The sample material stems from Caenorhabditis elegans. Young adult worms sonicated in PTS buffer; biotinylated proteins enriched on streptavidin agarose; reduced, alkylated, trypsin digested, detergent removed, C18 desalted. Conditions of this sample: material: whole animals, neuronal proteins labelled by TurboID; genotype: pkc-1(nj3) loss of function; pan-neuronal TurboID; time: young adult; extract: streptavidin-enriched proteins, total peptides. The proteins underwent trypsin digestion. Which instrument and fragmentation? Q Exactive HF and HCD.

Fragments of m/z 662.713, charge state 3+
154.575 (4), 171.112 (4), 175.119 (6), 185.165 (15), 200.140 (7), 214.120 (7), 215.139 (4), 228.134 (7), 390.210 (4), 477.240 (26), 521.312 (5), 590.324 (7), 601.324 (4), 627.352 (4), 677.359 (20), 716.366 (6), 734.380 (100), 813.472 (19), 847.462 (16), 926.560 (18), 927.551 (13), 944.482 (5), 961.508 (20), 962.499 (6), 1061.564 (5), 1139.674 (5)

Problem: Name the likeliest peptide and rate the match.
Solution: LVKEETLLVNIGSLSTGGR (prob. 99%)

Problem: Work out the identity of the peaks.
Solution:
734.380  y8+
477.240  y5+
677.359  y7+
961.508  y10+
813.472  b7+
926.560  b8+
847.462  y9+
185.165  a2+
200.140  internal-NI-CO
590.324  y6+
228.134  internal-NI
214.120  internal-VN
175.119  y1+
716.366  y8-H2O+
944.482  y10-NH3+
1139.674  b10+
171.112  internal-IG
390.210  y4+
215.139  internal-TL

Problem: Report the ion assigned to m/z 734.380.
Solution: You are looking at y8+ at m/z 734.380, which corresponds to the last 8 residues (GSLSTGGR), charge 1+.

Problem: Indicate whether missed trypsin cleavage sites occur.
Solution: 1, on the C-terminal side of K3.